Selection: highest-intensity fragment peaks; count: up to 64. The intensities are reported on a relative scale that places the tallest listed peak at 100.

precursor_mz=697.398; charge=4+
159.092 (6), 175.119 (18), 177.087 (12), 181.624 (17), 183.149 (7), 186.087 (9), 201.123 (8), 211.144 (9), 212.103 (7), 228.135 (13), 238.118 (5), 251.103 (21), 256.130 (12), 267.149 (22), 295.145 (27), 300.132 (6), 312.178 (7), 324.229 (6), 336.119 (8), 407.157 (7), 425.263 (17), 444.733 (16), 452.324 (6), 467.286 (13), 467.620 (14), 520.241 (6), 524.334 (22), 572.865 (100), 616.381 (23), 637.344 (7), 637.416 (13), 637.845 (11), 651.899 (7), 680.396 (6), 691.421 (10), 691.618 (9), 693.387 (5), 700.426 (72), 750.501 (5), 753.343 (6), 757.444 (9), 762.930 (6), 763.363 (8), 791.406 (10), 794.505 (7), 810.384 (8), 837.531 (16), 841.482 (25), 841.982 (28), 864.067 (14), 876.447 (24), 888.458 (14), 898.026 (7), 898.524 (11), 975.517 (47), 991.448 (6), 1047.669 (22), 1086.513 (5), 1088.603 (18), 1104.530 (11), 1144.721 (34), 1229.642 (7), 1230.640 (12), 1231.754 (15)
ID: DYGALKDIVINANPASPPISLLVLHR, probability 0.99
Mods: none; Elemental formula: C127H208N34O36; Calculated monoisotopic mass: 2785.5490 Da; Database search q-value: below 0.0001; Protein match: Aminoacyl tRNA synthase complex-interacting multifunctional protein 2 (AIMP2, Q9WVM7); Measured neutral mass: 2785.563 Da
Fragment ions:
175.119 → y1
183.149 → internal PI-CO
186.087 → internal NA
201.123 → internal IS
211.144 → internal PI
212.103 → internal NP
228.135 → internal IN
238.118 → internal PAS-H2O
251.103 → a2
256.130 → internal PAS
300.132 → internal NAN
312.178 → y2
336.119 → b3
407.157 → b4
425.263 → y3
467.286 → y13^3
467.620 → y13^3+i
520.241 → b5
524.334 → y4
572.865 → y10^2
616.381 → y11^2
637.344 → b12^2
637.416 → y5
637.845 → b12^2+i
651.899 → y12^2
691.421 → y13-H2O^2
700.426 → y13^2
750.501 → y6
757.444 → y14^2
763.363 → b7
837.531 → y7
841.482 → y16-NH3^2
841.982 → y16-NH3^2+i
876.447 → b8
975.517 → b9
1047.669 → y9
1088.603 → b10
1144.721 → y10
1231.754 → y11

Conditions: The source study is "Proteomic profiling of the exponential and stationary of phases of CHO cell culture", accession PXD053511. Organism of origin: Cricetulus griseus. Proteins were subjected to digestion with trypsin. Instrument: Orbitrap Eclipse, HCD.